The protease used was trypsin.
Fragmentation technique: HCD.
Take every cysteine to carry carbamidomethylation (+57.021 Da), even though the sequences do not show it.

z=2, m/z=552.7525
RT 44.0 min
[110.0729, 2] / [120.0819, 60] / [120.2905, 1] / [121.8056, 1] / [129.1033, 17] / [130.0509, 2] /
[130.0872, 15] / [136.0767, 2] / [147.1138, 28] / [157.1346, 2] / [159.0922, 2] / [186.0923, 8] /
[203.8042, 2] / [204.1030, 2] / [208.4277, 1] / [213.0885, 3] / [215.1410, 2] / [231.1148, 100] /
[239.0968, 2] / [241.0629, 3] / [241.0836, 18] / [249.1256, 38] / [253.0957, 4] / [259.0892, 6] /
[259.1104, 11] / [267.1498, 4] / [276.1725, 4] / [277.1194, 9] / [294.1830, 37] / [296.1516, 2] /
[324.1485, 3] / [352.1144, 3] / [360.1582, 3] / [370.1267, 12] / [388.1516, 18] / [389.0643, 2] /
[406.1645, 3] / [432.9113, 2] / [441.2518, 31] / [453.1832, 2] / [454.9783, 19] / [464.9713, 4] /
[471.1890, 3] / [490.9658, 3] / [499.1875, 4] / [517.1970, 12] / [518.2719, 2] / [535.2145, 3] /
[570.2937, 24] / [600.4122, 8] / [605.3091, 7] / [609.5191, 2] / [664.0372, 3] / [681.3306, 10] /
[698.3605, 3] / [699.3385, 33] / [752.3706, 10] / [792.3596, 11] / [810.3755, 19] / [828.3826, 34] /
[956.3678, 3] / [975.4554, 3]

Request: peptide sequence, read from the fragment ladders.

The precursor appears at m/z 552.7525 with charge 2+; its neutral mass is 1103.490 Da.

y series, read from the C-terminus, beginning at water plus a proton (19.018):
y1 147.1138: +128.0960 = K
y2 294.1830: +147.0692 = F
y3 441.2518: +147.0688 = F
y4 570.2937: +129.0419 = perhaps E
y5 699.3385: +129.0448 = E
y6 828.3826: +129.0441 = E
y7 975.4554: +147.0728 = F
The gap from the last y ion to the whole peptide (MH+) is 129.04, which corresponds to E

b series, reading in from the N-terminus, initial value a proton (1.007):
b2 277.1194: +276.1121 = possibly E + F (order not shown)
b3 406.1645: +129.0451 = E

The steps fix EFEE(129.0419 Da)FFK, where a mass stands for residues that they leave open.

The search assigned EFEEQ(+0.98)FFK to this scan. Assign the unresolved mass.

Gap 129.0419 -> Q(+0.98) (129.043)
Its calculated mass is 1103.481 Da, and the precursor gives 1103.490.

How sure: 99%
Peak annotations: {"imm F": 120.08, "a2": 249.13, "y2": 294.18, "y6": 828.38, "y5": 699.34, "y3": 441.25, "y1": 147.11, "y4": 570.29, "y6-H2O": 810.38, "b3-H2O": 388.15, "y1-H2O": 129.10, "y1-NH3": 130.09, "b4-H2O": 517.20, "b2-H2O": 259.11, "y5-H2O": 681.33, "b2": 277.12, "y2-H2O": 276.17, "b3": 406.16, "y7": 975.46}